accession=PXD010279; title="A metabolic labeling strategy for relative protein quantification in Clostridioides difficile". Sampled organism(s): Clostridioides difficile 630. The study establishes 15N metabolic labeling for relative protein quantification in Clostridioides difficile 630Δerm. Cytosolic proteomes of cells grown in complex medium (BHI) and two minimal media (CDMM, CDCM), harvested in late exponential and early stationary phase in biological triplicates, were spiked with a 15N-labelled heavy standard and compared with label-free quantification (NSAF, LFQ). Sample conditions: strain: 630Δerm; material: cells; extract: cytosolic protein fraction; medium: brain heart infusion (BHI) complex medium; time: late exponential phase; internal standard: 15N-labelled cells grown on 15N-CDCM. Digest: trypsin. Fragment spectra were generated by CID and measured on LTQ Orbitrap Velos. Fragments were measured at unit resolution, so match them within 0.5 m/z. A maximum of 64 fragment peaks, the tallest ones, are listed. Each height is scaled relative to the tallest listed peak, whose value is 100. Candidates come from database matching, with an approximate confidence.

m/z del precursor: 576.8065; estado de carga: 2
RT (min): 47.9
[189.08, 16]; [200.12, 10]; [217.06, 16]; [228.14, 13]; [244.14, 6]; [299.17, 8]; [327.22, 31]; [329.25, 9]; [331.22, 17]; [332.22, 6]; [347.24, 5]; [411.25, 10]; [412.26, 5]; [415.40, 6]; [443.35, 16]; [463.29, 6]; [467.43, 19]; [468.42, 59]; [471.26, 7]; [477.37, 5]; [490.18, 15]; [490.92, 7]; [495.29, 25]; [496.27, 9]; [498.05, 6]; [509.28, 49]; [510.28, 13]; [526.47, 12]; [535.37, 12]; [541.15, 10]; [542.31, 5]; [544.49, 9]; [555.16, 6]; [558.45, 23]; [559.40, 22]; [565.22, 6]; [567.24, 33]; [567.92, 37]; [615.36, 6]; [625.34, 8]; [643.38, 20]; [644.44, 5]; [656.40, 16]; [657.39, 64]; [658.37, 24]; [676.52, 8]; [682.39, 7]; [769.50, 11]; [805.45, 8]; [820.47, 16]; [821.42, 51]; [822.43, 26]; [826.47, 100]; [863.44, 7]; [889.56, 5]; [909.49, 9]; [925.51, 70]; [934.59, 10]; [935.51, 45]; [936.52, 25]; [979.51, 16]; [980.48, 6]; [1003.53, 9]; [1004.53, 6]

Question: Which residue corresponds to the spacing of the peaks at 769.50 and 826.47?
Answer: Between the peaks lies a gap of 56.97, matching glycine (G), for which the residue mass is 57.02.

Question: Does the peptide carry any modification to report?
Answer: The answer is no.

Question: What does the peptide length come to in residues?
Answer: The peptide is 10 residues long.

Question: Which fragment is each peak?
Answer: y2 +PK (244.14); y4 +YQ (535.37); y5 +F (682.39); y6 +S (769.50); y7 +G (826.47); y8 +V (925.51); y8²⁺ (463.29); b2 +NL (228.14); b3 +V (327.22); b5 +GS (471.26); b8 +FYQ (909.49); a2 (200.12); a3 (299.17); p-H2O²⁺ (567.92)

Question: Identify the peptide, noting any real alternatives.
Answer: NLVGSFYQPK (0.99)

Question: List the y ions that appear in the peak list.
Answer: y2, y4, y5, y6, y7 and y8.

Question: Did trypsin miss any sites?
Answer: Missed sites: 0.

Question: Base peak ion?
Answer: The annotation at m/z 826.47 is y7, which stands for the last 7 residues (GSFYQPK), charge 1+.